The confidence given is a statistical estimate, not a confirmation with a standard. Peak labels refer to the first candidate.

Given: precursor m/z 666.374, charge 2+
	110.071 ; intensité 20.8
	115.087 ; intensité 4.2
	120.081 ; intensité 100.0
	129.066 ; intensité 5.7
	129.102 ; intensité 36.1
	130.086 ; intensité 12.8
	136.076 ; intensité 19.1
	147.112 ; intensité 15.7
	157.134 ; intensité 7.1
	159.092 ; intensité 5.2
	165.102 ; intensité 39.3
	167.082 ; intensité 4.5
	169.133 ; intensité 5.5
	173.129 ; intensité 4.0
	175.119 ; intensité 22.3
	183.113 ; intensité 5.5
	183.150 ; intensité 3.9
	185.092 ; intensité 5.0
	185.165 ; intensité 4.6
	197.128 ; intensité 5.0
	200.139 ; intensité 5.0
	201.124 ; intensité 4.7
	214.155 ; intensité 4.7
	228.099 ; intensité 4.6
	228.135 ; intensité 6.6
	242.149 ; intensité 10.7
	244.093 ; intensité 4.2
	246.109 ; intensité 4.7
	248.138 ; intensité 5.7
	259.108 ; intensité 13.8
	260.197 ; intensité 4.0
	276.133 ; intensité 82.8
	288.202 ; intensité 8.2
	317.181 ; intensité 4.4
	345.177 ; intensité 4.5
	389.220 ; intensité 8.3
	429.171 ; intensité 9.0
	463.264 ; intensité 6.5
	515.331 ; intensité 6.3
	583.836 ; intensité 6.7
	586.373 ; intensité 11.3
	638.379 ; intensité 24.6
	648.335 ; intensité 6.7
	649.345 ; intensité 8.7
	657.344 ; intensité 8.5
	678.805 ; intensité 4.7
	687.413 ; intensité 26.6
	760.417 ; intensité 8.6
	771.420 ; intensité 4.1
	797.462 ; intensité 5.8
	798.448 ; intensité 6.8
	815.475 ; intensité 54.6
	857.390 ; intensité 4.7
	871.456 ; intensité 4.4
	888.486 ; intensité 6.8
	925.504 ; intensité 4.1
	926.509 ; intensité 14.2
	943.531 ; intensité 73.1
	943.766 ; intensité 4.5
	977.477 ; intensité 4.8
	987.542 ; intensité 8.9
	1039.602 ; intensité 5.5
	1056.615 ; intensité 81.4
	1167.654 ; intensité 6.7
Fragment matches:
  175.12 y1
  288.20 y2
  515.33 y4
  586.37 y5
  687.41 y6
  815.48 y7
  943.53 y8
  1056.62 y9
  276.13 b2
  389.22 b3
  797.46 y7-H2O
  798.45 y7-NH3
  926.51 y8-NH3
  463.26 y8-H2O^2+
  1039.60 y9-NH3
  1167.65 y10-NH3
  583.84 y10-H2O^2+
  259.11 b2-NH3
  248.14 a2
  200.14 internal NI-CO
  214.16 internal QI-CO
  228.14 internal NI
  242.15 internal QI
  120.08 imm F
Matches:
#1 FQIQQTANILR, 99%
Chemical formula: C59H98N18O17 | Theoretical neutral mass: 1330.7357 Da | Bond coverage: 8 of 10 | Precursor neutral mass: 1330.733 Da

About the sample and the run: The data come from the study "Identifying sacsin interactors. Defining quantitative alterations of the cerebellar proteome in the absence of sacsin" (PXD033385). Species listed for the study: Homo sapiens and Mus musculus. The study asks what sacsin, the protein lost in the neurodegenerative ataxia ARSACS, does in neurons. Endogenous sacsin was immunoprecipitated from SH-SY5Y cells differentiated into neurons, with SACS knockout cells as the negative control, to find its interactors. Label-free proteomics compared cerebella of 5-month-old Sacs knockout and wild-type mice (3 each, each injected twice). Conditions of this sample: strain: C57BL/6; material: cerebellum; genotype: wild type; extract: whole tissue lysate (8 M urea); method: Orbitrap Exploris 480. Peptides were produced with trypsin as the protease. Fragmentation used: HCD.